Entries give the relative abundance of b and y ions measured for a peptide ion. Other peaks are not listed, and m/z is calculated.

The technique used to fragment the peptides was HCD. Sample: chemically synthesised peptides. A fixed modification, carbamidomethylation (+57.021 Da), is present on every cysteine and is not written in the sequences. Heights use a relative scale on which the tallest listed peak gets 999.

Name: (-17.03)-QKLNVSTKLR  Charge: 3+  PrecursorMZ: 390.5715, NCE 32
175.119: 420 "y1"; 208.653: 60 "y3 2+"; 234.134: 60 "b4 2+"; 240.134: 539 "b2"; 259.176: 150 "y4 2+";
283.668: 10 "b5 2+"; 288.203: 599 "y2"; 302.692: 310 "y5 2+"; 352.227: 190 "y6 2+"; 353.218: 350 "b3";
409.248: 250 "y7 2+"; 416.298: 599 "y3"; 465.790: 210 "y8 2+"; 467.261: 539 "b4"; 517.346: 819 "y4";
566.330: 170 "b5"; 604.378: 999 "y5"; 653.362: 10 "b6"; 703.446: 180 "y6"; 817.489: 100 "y7"

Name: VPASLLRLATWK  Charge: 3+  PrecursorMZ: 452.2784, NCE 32
147.113: 220 "y1"; 197.128: 50 "b2"; 333.192: 130 "y2"; 434.240: 60 "y3"; 444.277: 40 "y7 2+";
500.819: 60 "y8 2+"; 505.277: 30 "y4"; 544.335: 490 "y9 2+"; 579.853: 999 "y10 2+"; 618.361: 30 "y5";
628.380: 569 "y11 2+"; 737.467: 20 "b7"; 774.462: 30 "y6"; 887.546: 60 "y7"; 1000.630: 30 "y8";
1087.662: 80 "y9"; 1158.699: 60 "y10"

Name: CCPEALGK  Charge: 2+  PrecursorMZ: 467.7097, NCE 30
147.113: 40 "y1"; 204.134: 130 "y2"; 307.679: 60 "y6 2+"; 317.218: 90 "y3"; 321.069: 240 "b2";
387.694: 40 "y7 2+"; 388.255: 120 "y4"; 517.298: 50 "y5"; 547.164: 20 "b4"; 614.351: 999 "y6";
618.201: 30 "b5"; 774.381: 60 "y7"